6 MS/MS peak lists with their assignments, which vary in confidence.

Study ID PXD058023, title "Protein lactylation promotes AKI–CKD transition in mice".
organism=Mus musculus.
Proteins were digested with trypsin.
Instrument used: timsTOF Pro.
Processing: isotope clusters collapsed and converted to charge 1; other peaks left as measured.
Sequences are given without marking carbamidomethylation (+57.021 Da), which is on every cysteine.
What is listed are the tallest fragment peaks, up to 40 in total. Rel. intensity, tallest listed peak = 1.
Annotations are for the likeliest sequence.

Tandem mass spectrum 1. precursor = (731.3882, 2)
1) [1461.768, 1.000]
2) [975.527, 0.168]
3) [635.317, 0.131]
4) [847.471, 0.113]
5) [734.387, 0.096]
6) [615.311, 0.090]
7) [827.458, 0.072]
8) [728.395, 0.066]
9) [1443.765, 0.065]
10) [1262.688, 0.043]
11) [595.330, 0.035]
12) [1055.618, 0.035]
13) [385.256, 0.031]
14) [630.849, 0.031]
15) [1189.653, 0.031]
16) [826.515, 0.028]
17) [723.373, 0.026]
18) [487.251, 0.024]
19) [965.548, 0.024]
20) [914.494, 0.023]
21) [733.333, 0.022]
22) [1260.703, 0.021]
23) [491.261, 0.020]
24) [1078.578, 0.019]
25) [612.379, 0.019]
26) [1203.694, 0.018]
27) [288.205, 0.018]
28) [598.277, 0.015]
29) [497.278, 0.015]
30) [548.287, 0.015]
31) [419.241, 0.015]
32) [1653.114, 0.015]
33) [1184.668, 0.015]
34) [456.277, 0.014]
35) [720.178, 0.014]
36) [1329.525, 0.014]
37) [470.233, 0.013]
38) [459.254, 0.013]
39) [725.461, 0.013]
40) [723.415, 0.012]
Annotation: y2+ = 288.205, y3+ = 419.241, a4+ = 459.254, b4+ = 487.251, y4+ = 548.287, y9++ = 595.330, b5-NH3+ = 598.277, b5+ = 615.311, y10++ = 630.849, y5+ = 635.317, b6+ = 728.395, y6+ = 734.387, b7+ = 827.458, y7+ = 847.471, b8+ = 914.494, y8+ = 975.527, y9+ = 1189.653, y10+ = 1260.703, parent+ = 1461.768
Leading candidate: SNAK[+86.0368]QIVSEMLR (very likely)
PTMs: hydroxyisobutyrylation on K4
Chemical formula: C61H108N18O21S
Precursor error: -2.6 ppm
Bonds covered: 9 of 11
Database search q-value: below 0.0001

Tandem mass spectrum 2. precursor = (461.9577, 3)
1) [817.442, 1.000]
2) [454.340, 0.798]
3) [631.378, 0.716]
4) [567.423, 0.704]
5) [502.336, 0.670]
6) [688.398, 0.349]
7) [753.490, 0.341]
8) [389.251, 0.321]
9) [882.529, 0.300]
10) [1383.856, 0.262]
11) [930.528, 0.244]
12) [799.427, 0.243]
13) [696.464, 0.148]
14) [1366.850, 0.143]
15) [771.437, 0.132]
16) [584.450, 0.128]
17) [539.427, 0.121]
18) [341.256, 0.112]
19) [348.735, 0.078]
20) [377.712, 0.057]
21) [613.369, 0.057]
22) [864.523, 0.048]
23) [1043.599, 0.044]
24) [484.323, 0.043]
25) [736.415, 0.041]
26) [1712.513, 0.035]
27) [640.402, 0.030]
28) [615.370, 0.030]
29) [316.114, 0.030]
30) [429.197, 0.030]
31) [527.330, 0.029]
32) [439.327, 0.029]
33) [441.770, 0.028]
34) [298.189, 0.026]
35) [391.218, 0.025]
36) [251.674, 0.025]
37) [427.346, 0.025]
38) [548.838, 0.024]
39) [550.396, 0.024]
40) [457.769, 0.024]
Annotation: y3++ = 251.674, int. EGE = 316.114, b3+ = 341.256, b6++ = 348.735, y2+ = 389.251, int. LEGE = 429.197, int. LVIL = 439.327, b8++ = 441.770, b4+ = 454.340, y3-H2O+ = 484.323, y3+ = 502.336, a5+ = 539.427, b5-NH3+ = 550.396, b5+ = 567.423, y4-H2O+ = 613.369, y4+ = 631.378, y5+ = 688.398, b6+ = 696.464, b7+ = 753.490, y6-H2O+ = 799.427, y6+ = 817.442, b8-H2O+ = 864.523, b8+ = 882.529, y7+ = 930.528, y8+ = 1043.599, parent+ = 1383.856
Leading candidate: KLVILEGELK[+86.0368]R (very likely)
PTMs: hydroxyisobutyrylation on K10
Chemical formula: C63H114N16O18
Precursor error: +1.1 ppm
Bonds covered: 7 of 10
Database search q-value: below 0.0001

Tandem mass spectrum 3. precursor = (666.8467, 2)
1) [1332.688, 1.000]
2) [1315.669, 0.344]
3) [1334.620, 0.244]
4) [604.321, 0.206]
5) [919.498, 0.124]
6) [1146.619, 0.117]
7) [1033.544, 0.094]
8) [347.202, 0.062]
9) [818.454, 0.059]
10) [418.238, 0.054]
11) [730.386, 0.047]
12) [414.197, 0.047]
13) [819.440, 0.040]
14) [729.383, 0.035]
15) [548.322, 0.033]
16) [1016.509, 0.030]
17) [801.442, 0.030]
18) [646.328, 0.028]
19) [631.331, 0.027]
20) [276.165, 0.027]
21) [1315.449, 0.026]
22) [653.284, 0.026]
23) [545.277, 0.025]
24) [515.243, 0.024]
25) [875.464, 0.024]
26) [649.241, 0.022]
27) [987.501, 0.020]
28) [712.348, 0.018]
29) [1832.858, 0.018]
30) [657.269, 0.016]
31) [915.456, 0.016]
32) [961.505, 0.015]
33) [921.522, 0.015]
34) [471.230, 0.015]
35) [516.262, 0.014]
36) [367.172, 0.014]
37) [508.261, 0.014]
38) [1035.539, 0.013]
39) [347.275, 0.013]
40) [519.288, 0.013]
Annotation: y2+ = 276.165, y3+ = 347.202, b4+ = 414.197, y4+ = 418.238, y8-H2O++ = 508.261, b5+ = 515.243, y5+ = 604.321, y10++ = 631.331, b6-NH3+ = 712.348, b6+ = 729.383, y6+ = 818.454, b7+ = 915.456, y7+ = 919.498, y8-NH3+ = 1016.509, y8+ = 1033.544, y9+ = 1146.619, parent+ = 1332.688
Leading candidate: ADINTK[+86.0368]WAATR (very likely)
PTMs: hydroxyisobutyrylation on K6
Chemical formula: C58H93N17O19
Precursor error: -3.4 ppm
Bonds covered: 9 of 10
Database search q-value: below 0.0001

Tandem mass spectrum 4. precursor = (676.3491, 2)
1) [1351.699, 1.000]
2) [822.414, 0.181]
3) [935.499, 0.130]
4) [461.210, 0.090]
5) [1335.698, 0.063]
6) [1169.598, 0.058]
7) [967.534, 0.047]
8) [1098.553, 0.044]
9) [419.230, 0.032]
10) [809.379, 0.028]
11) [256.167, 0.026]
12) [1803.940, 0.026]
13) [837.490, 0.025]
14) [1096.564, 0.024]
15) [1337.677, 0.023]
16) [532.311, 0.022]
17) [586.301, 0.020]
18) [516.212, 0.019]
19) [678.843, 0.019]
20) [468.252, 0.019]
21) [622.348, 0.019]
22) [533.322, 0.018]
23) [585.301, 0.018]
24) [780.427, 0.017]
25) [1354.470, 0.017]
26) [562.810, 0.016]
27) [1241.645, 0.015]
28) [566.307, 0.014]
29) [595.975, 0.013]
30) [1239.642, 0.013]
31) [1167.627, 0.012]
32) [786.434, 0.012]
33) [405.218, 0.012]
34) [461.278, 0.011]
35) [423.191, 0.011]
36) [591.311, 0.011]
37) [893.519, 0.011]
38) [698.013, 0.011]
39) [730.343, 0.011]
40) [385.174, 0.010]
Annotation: b4+ = 385.174, y3-NH3+ = 405.218, b5+ = 516.212, y5+ = 622.348, b6+ = 730.343, y7+ = 967.534, y8+ = 1096.564, y9+ = 1167.627, parent+ = 1351.699
Leading candidate: SPAEMK[+86.0368]SIFQK (toss-up)

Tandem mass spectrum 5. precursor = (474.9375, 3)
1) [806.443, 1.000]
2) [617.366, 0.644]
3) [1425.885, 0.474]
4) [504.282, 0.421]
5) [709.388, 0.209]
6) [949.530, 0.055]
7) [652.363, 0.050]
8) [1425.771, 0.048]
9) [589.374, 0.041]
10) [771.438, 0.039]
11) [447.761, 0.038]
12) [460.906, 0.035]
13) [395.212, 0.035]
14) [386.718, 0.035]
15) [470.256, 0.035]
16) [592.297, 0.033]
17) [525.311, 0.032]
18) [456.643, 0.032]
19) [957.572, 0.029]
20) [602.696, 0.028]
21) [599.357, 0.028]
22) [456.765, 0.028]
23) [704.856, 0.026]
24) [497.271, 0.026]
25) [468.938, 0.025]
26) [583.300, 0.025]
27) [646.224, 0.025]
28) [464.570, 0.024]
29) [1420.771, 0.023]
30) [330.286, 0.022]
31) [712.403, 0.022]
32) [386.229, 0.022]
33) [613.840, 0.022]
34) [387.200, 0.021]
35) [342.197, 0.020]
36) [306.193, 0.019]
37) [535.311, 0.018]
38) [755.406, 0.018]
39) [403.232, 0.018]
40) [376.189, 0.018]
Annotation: int. FVE = 376.189, b7++ = 386.229, y6-NH3++ = 395.212, parent-H2O+++ = 468.938, b4+ = 504.282, a5+ = 589.374, b5-H2O+ = 599.357, b5+ = 617.366, y4+ = 652.363, y5+ = 709.388, b7+ = 771.438, y6+ = 806.443
Leading candidate: KFVEIPGQKYK[+86.0368] (long shot); else KFVEIPGQK[+86.0368]YK (long shot)
The site of the modification is ambiguous.

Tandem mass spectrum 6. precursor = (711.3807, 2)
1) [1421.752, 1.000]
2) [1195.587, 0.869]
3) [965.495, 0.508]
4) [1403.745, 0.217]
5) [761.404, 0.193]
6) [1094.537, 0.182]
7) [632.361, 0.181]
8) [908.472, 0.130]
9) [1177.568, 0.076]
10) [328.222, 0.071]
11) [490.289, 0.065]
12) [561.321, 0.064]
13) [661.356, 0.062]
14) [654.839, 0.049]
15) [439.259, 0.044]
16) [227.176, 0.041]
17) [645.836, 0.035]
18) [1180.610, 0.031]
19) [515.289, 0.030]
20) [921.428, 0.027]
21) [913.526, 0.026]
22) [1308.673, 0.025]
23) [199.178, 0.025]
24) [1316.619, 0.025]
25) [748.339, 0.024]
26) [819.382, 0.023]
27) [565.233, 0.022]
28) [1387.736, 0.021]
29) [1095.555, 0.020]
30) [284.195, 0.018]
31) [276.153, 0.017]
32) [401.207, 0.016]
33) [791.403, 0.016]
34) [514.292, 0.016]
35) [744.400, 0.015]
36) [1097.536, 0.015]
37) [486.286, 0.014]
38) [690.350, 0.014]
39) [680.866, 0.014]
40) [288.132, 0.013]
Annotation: a2+ = 199.178, b2+ = 227.176, y2+ = 276.153, b3+ = 328.222, b4-H2O+ = 439.259, y3+ = 490.289, b5+ = 514.292, y4+ = 561.321, y5+ = 632.361, y11-H2O++ = 645.836, y11++ = 654.839, b6+ = 661.356, y6+ = 761.404, y7+ = 908.472, y8+ = 965.495, y9+ = 1094.537, y10-H2O+ = 1177.568, y10+ = 1195.587, y11+ = 1308.673, parent+ = 1421.752
Leading candidate: IITEGFEAAK[+86.0368]EK (very likely)
PTMs: hydroxyisobutyrylation on K10
Chemical formula: C64H104N14O22
Precursor error: +1.3 ppm
Bonds covered: 10 of 11
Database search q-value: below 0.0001